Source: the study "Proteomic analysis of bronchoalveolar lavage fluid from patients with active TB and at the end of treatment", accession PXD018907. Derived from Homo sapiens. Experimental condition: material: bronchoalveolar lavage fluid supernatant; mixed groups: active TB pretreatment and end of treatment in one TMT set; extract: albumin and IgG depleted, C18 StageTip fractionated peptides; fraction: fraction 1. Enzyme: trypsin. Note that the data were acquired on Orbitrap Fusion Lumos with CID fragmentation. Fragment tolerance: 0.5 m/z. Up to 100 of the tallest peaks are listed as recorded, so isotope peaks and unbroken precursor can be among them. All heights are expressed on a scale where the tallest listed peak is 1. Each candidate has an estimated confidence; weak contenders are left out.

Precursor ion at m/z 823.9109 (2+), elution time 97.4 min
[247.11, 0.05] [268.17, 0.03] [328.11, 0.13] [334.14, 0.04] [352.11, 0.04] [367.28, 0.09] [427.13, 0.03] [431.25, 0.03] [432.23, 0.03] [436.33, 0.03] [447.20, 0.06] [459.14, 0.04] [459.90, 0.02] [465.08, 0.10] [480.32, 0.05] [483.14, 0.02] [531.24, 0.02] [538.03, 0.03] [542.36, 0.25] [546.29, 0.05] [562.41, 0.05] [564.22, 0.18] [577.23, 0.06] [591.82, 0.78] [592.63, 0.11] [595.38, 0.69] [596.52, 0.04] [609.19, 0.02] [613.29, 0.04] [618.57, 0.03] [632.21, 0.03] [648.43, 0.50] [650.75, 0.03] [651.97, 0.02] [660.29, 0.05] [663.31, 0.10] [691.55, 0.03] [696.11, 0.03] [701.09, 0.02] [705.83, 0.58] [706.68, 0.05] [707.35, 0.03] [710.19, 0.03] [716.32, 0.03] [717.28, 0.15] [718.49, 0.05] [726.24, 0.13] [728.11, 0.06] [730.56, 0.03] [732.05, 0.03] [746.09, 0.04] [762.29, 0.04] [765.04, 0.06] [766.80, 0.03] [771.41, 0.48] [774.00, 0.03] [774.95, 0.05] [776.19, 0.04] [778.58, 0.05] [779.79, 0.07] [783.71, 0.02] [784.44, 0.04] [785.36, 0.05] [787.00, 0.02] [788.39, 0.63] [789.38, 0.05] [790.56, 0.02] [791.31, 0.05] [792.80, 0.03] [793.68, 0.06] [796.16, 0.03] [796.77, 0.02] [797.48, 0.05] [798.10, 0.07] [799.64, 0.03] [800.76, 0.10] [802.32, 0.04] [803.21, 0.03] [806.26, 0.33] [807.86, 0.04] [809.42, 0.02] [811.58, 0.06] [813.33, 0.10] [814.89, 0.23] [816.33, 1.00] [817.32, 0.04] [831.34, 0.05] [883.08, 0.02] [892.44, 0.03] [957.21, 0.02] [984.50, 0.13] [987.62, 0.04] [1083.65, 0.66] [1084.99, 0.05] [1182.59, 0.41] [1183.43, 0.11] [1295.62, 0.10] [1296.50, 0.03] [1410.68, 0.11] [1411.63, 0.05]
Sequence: [TMT6plex]-GDEEGVPAVVIDMS [99%]
Modified residues: a TMT 6/10/11-plex tag on the N-terminus | Chemical formula: C67[13C]4H116N15[15N]O26S | Theoretical neutral mass: 1645.8072 Da | Matched intensity: 41% | Bonds covered: 9 of 13 | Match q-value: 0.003 | Protein match: Plastin-2 (LCP1, P13796) | Location: 310-323 | Cleavage: one end was not made by the enzyme | Order taken from the database: G1-E3, P7-A8, M13-S14
Ions assigned: 334.14 y3-H2O+, 352.11 y3+, 447.20 y4-H2O+, 465.08 y4+, 531.24 b3+, 546.29 y5-H2O+, 564.22 y5+, 632.21 a4+, 660.29 b4+, 663.31 y6+, 716.32 y7-H2O+, 717.28 b5+, 788.39 a6+, 813.33 y8-H2O+, 814.89 prec-H2O++, 816.33 b6+, 817.32 b6+ M+1, 831.34 y8+, 984.50 b8+, 1083.65 b9+, 1182.59 b10+, 1183.43 b10+ M+1, 1295.62 b11+, 1296.50 b11+ M+1, 1410.68 b12+, 1411.63 b12+ M+1